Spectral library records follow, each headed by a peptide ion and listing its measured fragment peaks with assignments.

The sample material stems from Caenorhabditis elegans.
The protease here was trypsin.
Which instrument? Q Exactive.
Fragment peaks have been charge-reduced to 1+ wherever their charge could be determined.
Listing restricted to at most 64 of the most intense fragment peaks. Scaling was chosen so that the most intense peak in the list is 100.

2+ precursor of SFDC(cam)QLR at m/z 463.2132
207.113  100 a2
691.318  85 y5
501.278  42
360.028  38
576.292  34 y4
430.088  15
175.119  15 y1
276.134  13
235.107  13 b2
359.028  12
186.124  10
162.091  8
860.443  7
712.359  7
416.261  6 y3
223.063  6
214.086  5
597.337  5
674.292  5 y5-NH3
288.202  5 y2
645.346  5
253.076  5
797.376  5
147.113  5
299.061  4
484.252  4
233.092  4
158.092  3 y1-NH3
910.467  2
187.144  2
249.160  2
342.018  2
276.064  2 DC(cam) internal
144.081  2
218.059  2
199.108  2
279.097  2
214.118  2
838.379  2 y6
181.096  2
584.314  2
649.319  1
441.764  1
350.132  1 b3
553.311  1
141.102  1
325.159  1
159.076  1
355.072  1
171.113  1
143.117  1
404.123  1 DC(cam)Q internal
Est. probability: 0.99

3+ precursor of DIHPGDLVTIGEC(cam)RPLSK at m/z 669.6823
1641.860  100 y15
946.477  85 y8
849.372  84
228.134  68
734.346  60
948.449  53
1160.607  51 y10
366.177  51 b3
587.278  43
1111.504  40
246.156  33
391.197  30
1059.560  29 y9
748.362  26 b7
930.465  23 b9-H2O
1778.921  22 y16
348.166  22 b3-H2O
2007.030  20 p
383.192  19 PGDL internal
760.413  17 y6
270.108  16 PGD internal
847.430  14 b8
445.243  14
235.144  13
183.113  12
1760.911  12 y16-H2O
211.108  11 b2-H2O
482.259  11 PGDLV internal
201.123  9 a2
346.176  8
1259.681  8 y11
635.276  8 b6
355.198  8
1544.811  7 y14
234.144  7 y2
1777.901  7
1623.854  7 y15-H2O
250.118  6
187.144  6
200.139  6
378.165  6
565.298  6
147.112  5 y1
235.119  5 HP internal
251.150  5 IH internal
175.119  5
279.144  5
454.266  5
278.113  5
928.467  4 y8-H2O
444.282  4 y4
929.459  4 y8-NH3
890.464  4
1372.764  4 y12
263.139  4
720.366  4 a7
570.251  4
818.380  4
361.185  3
1225.530  3
377.182  3
1760.898  3
678.380  3
583.307  3 PGDLVT internal
Est. probability: 0.99

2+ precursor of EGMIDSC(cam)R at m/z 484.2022
537.207  100 y4
301.130  54
422.180  51 y3
716.355  50
668.339  46
650.290  35 y5
223.155  28
251.149  26
187.071  24 b2
175.119  20 y1
284.101  18
273.135  17
895.408  15
166.061  14
141.065  14
147.112  13
540.241  13
561.257  12
300.100  12 b3-H2O
169.060  12 b2-H2O
183.149  10
159.076  10 a2
178.133  9
437.217  8
318.144  8
351.202  8
619.301  8
519.190  8
652.324  7
385.189  6
155.081  5
217.136  5
262.147  5
504.277  5
244.093  5
734.353  5
416.208  5
189.086  5
571.288  4
489.261  4
187.108  4
318.111  4 b3
781.342  4
228.113  4
389.250  4
228.134  3
143.117  3
838.351  3 y7
798.346  3
204.134  3
537.279  3
141.102  3
335.151  3 y2
465.211  3
390.206  3
185.055  2
167.080  2
750.381  2
211.144  2
763.367  2
486.267  2
375.695  2
245.076  2
240.097  2
Est. probability: 0.99

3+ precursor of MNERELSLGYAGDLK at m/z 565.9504
723.366  100 y7
842.385  43 b7-H2O
260.197  42 y2
503.281  42 y5
1030.495  25 b9
666.346  24 y6
147.112  20 y1
860.391  19 b7
173.128  17
432.245  14 y4
193.097  14
175.118  14
324.106  12
244.093  12 NE internal
341.217  11
324.529  10
636.172  10
993.488  9
635.035  9
235.145  9
640.365  8
147.587  7
196.031  6
227.105  6
263.138  6
Est. probability: 0.99